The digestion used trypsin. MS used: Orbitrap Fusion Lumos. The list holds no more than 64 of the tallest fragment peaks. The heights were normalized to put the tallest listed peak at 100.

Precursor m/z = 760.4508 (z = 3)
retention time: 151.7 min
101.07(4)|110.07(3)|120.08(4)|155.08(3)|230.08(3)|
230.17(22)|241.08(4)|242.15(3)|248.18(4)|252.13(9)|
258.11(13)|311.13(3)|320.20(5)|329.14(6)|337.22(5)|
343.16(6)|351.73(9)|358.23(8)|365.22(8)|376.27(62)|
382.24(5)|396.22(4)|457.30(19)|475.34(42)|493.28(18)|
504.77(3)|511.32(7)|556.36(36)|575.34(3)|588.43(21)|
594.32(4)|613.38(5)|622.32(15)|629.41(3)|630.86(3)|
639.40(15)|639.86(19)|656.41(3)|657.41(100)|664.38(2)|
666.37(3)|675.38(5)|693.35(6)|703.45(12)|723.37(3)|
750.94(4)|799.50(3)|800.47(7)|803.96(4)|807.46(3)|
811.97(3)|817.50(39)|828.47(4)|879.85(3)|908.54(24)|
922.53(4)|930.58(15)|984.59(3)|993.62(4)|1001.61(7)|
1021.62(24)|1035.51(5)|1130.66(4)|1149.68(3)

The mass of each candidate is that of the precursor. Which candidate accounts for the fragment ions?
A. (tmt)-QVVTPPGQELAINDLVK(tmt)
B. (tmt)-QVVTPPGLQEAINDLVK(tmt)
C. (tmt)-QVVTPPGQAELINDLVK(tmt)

Answer: B
Compare the matched b and y ions: 13 for A, 16 for B and 12 for C.

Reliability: high, 99%
Marked peaks: 101.07 Imm-Q | 155.08 internal PG | 230.08 internal ND | 230.17 cleaved tag | 242.15 internal LQ | 252.13 internal PPG | 258.11 internal QE | 311.13 internal QEA-H2O | 329.14 internal QEA | 343.16 internal IND | 358.23 b1 | 365.22 internal PPGL | 376.27 y1 | 396.22 internal PGLQ | 457.30 b2 | 475.34 y2 | 493.28 internal PPGLQ | 556.36 b3 | 588.43 y3 | 622.32 internal PPGLQE | 629.41 a4 | 639.40 b4-H2O | 657.41 b4 | 703.45 y4 | 800.47 y5-NH3 | 811.97 y13++ | 817.50 y5 | 908.54 b7 | 930.58 y6 | 984.59 y7-NH3 | 993.62 a8 | 1001.61 y7 | 1021.62 b8 | 1130.66 y8 | 1149.68 b9